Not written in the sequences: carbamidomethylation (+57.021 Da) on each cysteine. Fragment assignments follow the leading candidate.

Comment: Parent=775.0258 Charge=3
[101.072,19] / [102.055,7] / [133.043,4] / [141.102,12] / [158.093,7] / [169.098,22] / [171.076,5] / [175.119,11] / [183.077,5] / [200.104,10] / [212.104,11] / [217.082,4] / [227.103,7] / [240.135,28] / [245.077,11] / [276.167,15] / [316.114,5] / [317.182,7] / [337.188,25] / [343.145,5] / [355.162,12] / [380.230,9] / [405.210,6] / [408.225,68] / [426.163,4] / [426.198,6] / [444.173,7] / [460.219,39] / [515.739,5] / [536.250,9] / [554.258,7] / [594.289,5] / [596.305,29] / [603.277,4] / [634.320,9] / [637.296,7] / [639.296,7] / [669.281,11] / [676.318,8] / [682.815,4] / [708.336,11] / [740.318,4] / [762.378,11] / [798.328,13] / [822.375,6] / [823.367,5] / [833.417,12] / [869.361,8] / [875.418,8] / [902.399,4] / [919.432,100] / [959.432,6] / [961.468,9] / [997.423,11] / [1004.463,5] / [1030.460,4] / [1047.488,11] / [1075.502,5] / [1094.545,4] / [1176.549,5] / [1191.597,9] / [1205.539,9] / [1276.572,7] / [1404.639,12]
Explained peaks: 101.072 immonium Q; 102.055 immonium E; 141.102 a_2; 158.093 y_1-NH3; 169.098 b_2; 175.119 y_1; 200.104 int QA; 212.104 int PN; 217.082 int DE-CO; 227.103 int PE; 240.135 int APA; 245.077 int DE; 276.167 y_2; 316.114 int DEA; 337.188 b_4; 355.162 int PEQ; 380.230 a_5; 405.210 y_3; 408.225 b_5; 426.198 int APEQ; 444.173 int AQDE; 460.219 y_8^2+; 515.739 y_9-NH3^2+; 536.250 y_4; 554.258 int PEQAQ; 594.289 int PAAPEQ; 634.320 b_7; 637.296 y_5; 669.281 int PEQAQD; 708.336 y_6; 762.378 b_8; 822.375 y_7; 833.417 b_9; 902.399 y_8-NH3; 919.432 y_8; 961.468 b_10; 1030.460 y_9-NH3; 1047.488 y_9; 1205.539 b_12; 1276.572 b_13; 1404.639 b_14
Candidates:
1. PAPAAPEQAQDEAQPNATMETR (secure, 99%)
Calculated mass: 2322.0546 Da | Backbone bonds with an ion: 17 of 21 | Source protein: BMA-UNC-87, isoform b (Bma-unc-87, A0A5S6PJF5) | Protein's organism: Brugia malayi | Residues the ladder does not order: P1-A2, P3-A4, P6-E7, D11-E12

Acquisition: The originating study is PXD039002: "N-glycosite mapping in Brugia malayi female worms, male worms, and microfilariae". The specimen is from Brugia malayi. Conditions of this sample: material: whole worms; time: adult male; treatment: PNGase F deglycosylation in 18O water; extract: total tryptic peptides (no enrichment). Proteins were cut into peptides with trypsin. Spectra were acquired on Q Exactive.